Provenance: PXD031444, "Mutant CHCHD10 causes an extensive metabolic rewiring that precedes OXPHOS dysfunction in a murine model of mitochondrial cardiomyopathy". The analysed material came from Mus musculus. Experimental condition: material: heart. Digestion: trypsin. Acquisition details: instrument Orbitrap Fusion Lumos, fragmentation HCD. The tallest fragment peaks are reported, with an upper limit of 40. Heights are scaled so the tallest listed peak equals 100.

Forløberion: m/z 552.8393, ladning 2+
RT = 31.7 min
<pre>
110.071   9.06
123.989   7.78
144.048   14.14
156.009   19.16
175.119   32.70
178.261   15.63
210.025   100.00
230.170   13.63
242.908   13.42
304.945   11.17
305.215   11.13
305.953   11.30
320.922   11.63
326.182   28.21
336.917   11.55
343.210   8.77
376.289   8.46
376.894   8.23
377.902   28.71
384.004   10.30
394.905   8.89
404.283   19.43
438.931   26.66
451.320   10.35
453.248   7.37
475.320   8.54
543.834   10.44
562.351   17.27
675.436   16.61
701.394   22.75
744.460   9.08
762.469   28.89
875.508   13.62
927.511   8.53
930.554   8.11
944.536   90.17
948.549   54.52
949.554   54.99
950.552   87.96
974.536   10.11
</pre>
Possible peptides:
#1 [TMTpro]-VASLSPAR (firm)
Modified residues: a TMTpro tag on the N-terminus; Calculated monoisotopic mass: 1103.6623 Da; Precursor mass error: +1.5 ppm; Backbone bonds with an ion: 6 of 7; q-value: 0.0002; Organism: Mus musculus; Neutral mass: 1103.664 Da
Fragment assignments: 175.119 = y1+ | 343.210 = y3+ | 701.394 = y7+ | 404.283 = b1+ | 475.320 = b2+ | 562.351 = b3+ | 675.436 = b4+ | 762.469 = b5+ | 930.554 = b7+ | 326.182 = y3-NH3+ | 744.460 = b5-H2O+ | 376.289 = a1+ | 543.834 = p-H2O++ | 305.215 = whole tag